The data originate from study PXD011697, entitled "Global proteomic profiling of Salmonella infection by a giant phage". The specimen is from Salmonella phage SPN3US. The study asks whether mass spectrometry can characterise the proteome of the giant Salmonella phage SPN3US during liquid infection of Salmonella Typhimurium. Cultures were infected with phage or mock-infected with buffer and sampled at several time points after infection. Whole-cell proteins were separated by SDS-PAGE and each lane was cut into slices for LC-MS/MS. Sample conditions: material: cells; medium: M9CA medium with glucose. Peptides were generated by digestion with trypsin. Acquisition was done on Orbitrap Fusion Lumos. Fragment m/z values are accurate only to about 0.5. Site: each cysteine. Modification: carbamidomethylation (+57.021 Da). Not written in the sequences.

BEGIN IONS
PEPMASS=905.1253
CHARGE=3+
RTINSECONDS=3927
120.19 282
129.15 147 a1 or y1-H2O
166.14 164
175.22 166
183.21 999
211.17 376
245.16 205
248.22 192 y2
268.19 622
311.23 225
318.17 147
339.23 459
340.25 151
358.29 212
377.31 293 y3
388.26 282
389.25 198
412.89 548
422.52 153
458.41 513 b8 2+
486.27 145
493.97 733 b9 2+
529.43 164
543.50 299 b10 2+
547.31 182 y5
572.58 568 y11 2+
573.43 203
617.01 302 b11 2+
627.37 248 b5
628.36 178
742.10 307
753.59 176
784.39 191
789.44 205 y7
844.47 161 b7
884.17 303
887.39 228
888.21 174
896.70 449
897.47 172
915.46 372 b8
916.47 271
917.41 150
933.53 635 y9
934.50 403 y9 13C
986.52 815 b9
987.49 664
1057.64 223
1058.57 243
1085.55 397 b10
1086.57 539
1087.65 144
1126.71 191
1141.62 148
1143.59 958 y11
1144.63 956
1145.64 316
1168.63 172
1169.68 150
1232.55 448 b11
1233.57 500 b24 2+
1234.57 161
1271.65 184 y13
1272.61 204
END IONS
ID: RLEEVGCAAVM[Oxidation]PLGAPIGSNQGLETK, probability 0.99
PTMs: oxidation on M11
Molecular formula: C114H193N33O39S2
Error: -1.3 ppm
Matched intensity: 41%
Bond coverage: 13 of 25
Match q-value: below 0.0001
Order taken from the database: R1-V5, G6-C7, P12-L13, G14-A15, P16-I17, G18-S19, N20-Q21, G22-L23, T25-K26